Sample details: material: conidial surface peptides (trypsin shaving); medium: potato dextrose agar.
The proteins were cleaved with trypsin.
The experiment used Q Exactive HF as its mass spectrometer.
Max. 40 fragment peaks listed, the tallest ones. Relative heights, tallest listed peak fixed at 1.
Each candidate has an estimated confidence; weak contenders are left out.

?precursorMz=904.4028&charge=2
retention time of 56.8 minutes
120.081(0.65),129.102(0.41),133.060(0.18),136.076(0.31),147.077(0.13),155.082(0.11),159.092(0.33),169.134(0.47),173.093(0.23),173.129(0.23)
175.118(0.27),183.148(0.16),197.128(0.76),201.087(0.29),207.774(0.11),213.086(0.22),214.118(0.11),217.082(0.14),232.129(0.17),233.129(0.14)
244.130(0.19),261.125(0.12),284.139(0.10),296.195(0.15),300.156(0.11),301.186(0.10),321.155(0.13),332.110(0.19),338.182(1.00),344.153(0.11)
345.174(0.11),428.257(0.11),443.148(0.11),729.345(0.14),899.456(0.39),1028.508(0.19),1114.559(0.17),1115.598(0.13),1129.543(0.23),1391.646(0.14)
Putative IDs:
1. AETDDFTEGLYIDYR | firm
Elemental formula: C80H114N18O30; Precursor error: -2.1 ppm; Matched intensity: 47%; Bonds covered: 8 of 14; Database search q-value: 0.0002; Neutral mass: 1806.791 Da; Order taken from the database: A1-E2, T3-D4, D5-F6, G9-L10, Y11-D13
Marked peaks: 338.182 [y2], 120.081 [immonium F], 899.456 [y7], 136.076 [immonium Y], 201.087 [b2], 175.118 [y1], 1129.543 [y9], 173.093 [a2], 1028.508 [y8], 332.110 [int(TDD)], 729.345 [y5], 1391.646 [y11], 217.082 [int(TD)], 321.155 [y2-NH3], 300.156 [int(EGL)]